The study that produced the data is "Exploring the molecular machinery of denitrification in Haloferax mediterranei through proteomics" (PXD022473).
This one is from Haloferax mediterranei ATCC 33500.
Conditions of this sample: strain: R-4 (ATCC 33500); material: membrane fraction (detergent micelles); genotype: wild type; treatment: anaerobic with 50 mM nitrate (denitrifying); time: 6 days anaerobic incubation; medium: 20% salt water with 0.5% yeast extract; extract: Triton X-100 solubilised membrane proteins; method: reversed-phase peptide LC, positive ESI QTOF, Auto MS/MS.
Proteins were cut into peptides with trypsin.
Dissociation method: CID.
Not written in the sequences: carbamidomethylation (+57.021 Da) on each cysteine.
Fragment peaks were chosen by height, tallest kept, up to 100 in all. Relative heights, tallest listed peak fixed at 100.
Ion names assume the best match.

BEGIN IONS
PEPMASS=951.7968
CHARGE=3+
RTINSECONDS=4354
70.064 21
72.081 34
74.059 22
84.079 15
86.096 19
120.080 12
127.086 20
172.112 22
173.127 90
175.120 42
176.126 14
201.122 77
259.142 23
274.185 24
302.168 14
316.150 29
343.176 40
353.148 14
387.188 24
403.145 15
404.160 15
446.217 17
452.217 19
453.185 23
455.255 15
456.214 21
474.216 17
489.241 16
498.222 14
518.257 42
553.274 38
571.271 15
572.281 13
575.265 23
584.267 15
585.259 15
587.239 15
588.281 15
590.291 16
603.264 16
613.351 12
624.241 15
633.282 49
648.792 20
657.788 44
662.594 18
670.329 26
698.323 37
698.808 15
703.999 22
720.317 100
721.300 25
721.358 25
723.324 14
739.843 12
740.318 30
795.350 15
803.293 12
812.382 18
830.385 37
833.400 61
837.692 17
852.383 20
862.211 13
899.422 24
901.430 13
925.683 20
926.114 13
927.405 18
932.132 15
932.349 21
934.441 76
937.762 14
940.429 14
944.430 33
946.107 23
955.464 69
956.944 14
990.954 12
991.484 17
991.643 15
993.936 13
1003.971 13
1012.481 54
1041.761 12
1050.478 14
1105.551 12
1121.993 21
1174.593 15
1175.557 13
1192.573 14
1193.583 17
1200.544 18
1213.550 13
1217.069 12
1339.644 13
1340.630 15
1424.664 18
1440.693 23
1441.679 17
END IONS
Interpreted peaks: y1 at 175.120, y2 at 274.185, y4 at 518.257, y5 at 633.282, y6 at 720.317, y7 at 833.400, y8 at 934.441, y9 at 1105.551, y9++ at 553.274, y10 at 1192.573, y11 at 1339.644, y11++ at 670.329, y12 at 1440.693, y17++ at 955.464, y18++ at 1012.481, b2 at 201.122, b3 at 316.150, b4 at 387.188, b5 at 474.216, b6 at 603.264, b8 at 830.385, b9 at 944.430, b12 at 1213.550, y10-NH3 at 1175.557, y10-NH3++ at 588.281, y18-NH3++ at 1003.971, b5-H2O at 456.214, b6-H2O at 585.259, b8-H2O at 812.382, b9-NH3 at 927.405, a1 at 74.059, a2 at 173.127, a6 at 575.265, precursor-NH3+++ at 946.107, internal-SK[+43.0058] at 259.142, internal-TVT at 302.168, internal-DASE at 403.145, internal-PGDTVT at 571.271, imm(P) at 70.064, imm(V) at 72.081, imm(L/I) at 86.096, imm(F) at 120.080, y1 iso1 at 176.126, y10 iso1 at 1193.583
Possible peptides:
* TVDASENINPGDTVTFSK[+43.0058]TISDEDVR (0.90)
Modified residues: carbamylation on K18 | Theoretical neutral mass: 2852.3312 Da | Share of listed intensity explained: 57% | Bonds covered: 19 of 25